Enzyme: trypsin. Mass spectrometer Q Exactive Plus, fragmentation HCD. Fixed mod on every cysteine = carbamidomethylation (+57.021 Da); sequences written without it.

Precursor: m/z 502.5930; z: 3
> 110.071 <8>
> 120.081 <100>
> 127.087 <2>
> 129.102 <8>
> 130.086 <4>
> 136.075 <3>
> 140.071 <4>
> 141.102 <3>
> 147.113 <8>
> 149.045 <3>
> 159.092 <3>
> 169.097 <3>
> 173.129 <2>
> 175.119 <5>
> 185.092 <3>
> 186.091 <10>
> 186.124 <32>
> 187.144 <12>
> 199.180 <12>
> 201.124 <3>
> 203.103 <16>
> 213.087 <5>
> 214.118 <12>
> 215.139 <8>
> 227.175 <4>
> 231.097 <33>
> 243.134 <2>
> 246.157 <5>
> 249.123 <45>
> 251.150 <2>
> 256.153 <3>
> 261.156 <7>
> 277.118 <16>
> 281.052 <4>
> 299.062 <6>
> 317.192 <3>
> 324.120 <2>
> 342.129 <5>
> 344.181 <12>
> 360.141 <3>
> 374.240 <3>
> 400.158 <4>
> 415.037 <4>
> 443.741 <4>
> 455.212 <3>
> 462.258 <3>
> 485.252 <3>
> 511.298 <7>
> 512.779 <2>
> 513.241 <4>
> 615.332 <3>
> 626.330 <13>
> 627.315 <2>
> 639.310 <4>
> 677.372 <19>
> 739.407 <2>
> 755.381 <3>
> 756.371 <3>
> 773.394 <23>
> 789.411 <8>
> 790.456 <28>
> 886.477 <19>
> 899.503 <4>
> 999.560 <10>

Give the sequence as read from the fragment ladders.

The precursor sits at m/z 502.5930 with charge 3+, so the neutral mass is 1504.757 Da.

The y ladder begins at 19.018 (water plus a proton) and is read from the C-terminus:
y1 147.113: +128.095 = K
y2 261.156: +114.043 = N
y3 374.240: +113.084 = L/I
y4 511.298: +137.058 = H
y5 626.330: +115.032 = D
y6 773.394: +147.064 = F
y7 886.477: +113.083 = L/I
y8 999.560: +113.083 = L/I
Spacing between the final y ion and MH+: 506.20 = a stretch that the mass alone does not identify

Reading, N- to C-terminus: [gap 506.20]LLFDHLNK (unresolved stretches are given as masses). Any L could be I.

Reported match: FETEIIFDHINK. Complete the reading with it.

506.20 Da is FETE, whose residues add up to 506.201.
Calculated mass 1504.756 Da; observed 1504.757 Da.

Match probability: 0.99
Assignments: 110.071: H immonium; 120.081: F immonium; 129.102: y1-H2O; 130.086: y1-NH3; 147.113: y1; 199.180: II-CO internal; 203.103: ET-CO internal; 213.087: ET-H2O internal; 215.139: EI-CO internal; 227.175: II internal; 231.097: ET internal; 243.134: EI internal; 249.123: a2; 251.150: HI internal; 256.153: y4^2; 261.156: y2; 277.118: b2; 342.129: ETE-H2O internal; 344.181: TEI internal; 360.141: ETE internal; 374.240: y3; 443.741: y7^2; 511.298: y4; 615.332: y10^2; 626.330: y5; 755.381: y6-H2O; 756.371: y6-NH3; 773.394: y6; 886.477: y7; 999.560: y8